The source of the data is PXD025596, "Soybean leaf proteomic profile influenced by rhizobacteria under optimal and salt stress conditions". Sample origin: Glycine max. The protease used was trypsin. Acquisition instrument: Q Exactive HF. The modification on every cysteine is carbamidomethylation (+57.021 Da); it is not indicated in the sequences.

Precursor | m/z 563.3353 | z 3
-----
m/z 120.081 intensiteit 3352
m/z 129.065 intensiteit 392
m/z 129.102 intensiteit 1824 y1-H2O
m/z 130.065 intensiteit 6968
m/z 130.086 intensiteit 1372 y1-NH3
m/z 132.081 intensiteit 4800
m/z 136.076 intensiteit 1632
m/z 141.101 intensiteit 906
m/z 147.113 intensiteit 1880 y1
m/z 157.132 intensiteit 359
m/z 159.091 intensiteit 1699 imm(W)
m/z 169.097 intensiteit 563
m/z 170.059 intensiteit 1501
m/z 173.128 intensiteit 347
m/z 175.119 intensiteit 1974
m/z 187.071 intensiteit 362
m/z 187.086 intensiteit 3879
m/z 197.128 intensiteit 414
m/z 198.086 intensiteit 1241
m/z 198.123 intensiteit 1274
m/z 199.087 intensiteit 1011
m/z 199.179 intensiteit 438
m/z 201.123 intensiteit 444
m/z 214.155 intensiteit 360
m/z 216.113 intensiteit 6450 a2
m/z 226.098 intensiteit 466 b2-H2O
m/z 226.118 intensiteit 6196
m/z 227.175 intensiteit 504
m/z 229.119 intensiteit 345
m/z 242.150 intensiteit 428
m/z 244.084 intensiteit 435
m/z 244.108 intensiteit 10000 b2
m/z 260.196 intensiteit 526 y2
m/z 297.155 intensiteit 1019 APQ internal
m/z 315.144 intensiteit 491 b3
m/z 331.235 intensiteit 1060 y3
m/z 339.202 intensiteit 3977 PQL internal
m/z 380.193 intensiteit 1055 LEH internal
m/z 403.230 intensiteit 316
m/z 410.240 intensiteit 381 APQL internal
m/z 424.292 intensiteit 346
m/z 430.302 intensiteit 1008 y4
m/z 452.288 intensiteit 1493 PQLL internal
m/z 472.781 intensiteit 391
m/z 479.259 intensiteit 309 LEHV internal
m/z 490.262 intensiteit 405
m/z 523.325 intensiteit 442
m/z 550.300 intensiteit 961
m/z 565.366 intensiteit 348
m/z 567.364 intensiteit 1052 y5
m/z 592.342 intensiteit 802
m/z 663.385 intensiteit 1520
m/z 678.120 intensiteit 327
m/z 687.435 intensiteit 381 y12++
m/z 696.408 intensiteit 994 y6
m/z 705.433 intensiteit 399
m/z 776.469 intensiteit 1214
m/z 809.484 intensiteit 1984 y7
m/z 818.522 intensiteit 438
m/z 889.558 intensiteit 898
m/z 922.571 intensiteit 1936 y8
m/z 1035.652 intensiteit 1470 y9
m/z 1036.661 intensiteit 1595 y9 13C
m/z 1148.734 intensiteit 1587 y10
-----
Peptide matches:
* GWAPQLLILEHVAIK - 0.99
Elemental formula: C81H130N20O19 | Precursor mass error: +1.2 ppm | Backbone bonds with an ion: 12 of 14 | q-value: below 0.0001